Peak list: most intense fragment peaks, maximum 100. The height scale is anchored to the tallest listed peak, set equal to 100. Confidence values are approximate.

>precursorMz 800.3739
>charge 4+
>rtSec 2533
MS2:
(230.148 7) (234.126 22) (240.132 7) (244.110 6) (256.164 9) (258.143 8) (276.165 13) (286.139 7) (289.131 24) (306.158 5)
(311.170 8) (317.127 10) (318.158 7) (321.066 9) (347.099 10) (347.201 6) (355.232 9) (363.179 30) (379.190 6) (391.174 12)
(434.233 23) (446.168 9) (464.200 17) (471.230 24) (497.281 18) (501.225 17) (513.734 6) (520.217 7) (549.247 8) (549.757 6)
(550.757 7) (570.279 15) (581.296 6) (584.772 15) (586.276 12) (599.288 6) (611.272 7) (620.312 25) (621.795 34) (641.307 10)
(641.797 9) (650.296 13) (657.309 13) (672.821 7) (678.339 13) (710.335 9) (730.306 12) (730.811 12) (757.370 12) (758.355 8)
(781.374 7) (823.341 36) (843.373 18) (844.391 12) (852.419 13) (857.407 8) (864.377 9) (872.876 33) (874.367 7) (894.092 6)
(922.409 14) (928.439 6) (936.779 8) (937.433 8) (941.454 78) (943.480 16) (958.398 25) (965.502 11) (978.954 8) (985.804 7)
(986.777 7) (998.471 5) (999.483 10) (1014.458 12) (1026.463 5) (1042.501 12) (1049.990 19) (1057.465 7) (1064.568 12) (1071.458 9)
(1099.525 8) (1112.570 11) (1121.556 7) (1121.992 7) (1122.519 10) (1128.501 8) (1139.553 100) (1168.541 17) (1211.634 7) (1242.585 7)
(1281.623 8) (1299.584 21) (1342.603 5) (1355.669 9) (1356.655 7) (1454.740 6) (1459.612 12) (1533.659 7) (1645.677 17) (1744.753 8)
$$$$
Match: [+57.0215]-WFESSGIHVAALVVGEC[+57.0215]C[+57.0215]PTPSHWSATR
P(correct): 65%
Not ruled out: WFESSGIH[+57.0215]VAALVVGEC[+57.0215]C[+57.0215]PTPSHWSATR (confidence 10%); WFE[+57.0215]SSGIHVAALVVGEC[+57.0215]C[+57.0215]PTPSHWSATR (confidence 5%)
Positional isomers that this scan does not fully resolve.
Precursor neutral mass: 3197.466 Da
What each peak is, assuming the first: y2 at 276.165, y3 at 347.201, y4 at 434.233, y5 at 620.312, y6 at 757.370, y6++ at 379.190, y8 at 941.454, y8++ at 471.230, y9 at 1042.501, y10 at 1139.553, y10++ at 570.279, y11 at 1299.584, y11++ at 650.296, y12 at 1459.612, y12++ at 730.306, y14 at 1645.677, y14++ at 823.341, y15 at 1744.753, y15++ at 872.876, y16++ at 922.409, y17++ at 978.954, y19++ at 1049.990, y20++ at 1099.525, y26+++ at 936.779, y27+++ at 985.804, b1 at 244.110, b2 at 391.174, b3 at 520.217, b7 at 864.377, b8++ at 501.225, b9++ at 550.757, b10++ at 586.276, b11 at 1242.585, b11++ at 621.795, b12 at 1355.669, b12++ at 678.339, b13 at 1454.740, y10-NH3 at 1122.519, a2 at 363.179, SGI-H2O internal at 240.132, AAL internal at 256.164, SGI internal at 258.143, VGE internal at 286.139, C[+57.0215]C[+57.0215] internal at 321.066, GEC[+57.0215] internal at 347.099, VAAL internal at 355.232, VGEC[+57.0215] internal at 446.168, y12++ isotope at 730.811

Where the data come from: The sample material stems from Homo sapiens. The sample: strain: HepG2; material: cell lysate; genotype: stable expression of FLAG-tagged CAD; treatment: pull-down with bait FLAG-CAD; extract: anti-FLAG M2 affinity purification, on-bead tryptic digest. Digestion: trypsin. Note that the data were acquired on Q Exactive with HCD fragmentation.